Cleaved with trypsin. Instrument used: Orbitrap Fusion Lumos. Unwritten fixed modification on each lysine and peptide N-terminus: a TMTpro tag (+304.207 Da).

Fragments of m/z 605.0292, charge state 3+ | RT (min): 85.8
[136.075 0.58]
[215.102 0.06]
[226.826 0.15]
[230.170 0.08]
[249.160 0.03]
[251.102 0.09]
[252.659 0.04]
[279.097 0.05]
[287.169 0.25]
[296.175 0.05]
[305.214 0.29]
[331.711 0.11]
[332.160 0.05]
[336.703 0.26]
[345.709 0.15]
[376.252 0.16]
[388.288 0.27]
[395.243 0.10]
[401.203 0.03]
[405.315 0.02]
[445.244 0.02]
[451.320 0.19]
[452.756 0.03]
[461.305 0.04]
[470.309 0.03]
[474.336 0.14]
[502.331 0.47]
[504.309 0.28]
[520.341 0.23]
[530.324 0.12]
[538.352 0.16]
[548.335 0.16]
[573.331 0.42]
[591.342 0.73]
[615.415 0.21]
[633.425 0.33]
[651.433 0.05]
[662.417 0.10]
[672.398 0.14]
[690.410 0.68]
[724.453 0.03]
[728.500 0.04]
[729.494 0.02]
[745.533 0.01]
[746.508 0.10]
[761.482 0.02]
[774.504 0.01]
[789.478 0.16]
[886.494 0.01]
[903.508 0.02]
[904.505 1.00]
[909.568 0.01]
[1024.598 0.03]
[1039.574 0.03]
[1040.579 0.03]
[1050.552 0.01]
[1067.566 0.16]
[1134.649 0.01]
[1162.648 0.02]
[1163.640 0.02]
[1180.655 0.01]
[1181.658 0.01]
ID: AQSVVDYLIS[-18.0106]K - 85%
Chemical formula: C71[13C]14H139N15[15N]4O23; Explained intensity: 73%; Precursor neutral mass: 1812.066 Da; Residues whose order the peaks leave open: none
Peaks accounted for:
y1: 451.320
y2: 520.341
y3: 633.425
y4: 746.508
y5: 909.568
y6: 1024.598
b1: 376.252
b2: 504.309
b3: 591.342
b4: 690.410
b5: 789.478
b6: 904.505
b7: 1067.566
b8: 1180.655
y2-H2O: 502.331
y3-H2O: 615.415
y4-H2O: 728.500
b3-H2O: 573.331
b4-H2O: 672.398
b6-H2O: 886.494
b8-H2O: 1162.648
a4: 662.417
a5: 761.482
a7: 1039.574
int. VD: 215.102
int. DY-CO: 251.102
int. DY: 279.097
int. SVVD: 401.203
Y immonium: 136.075
cleaved tag: 305.214
a7 isotope: 1040.579
b8 isotope: 1181.658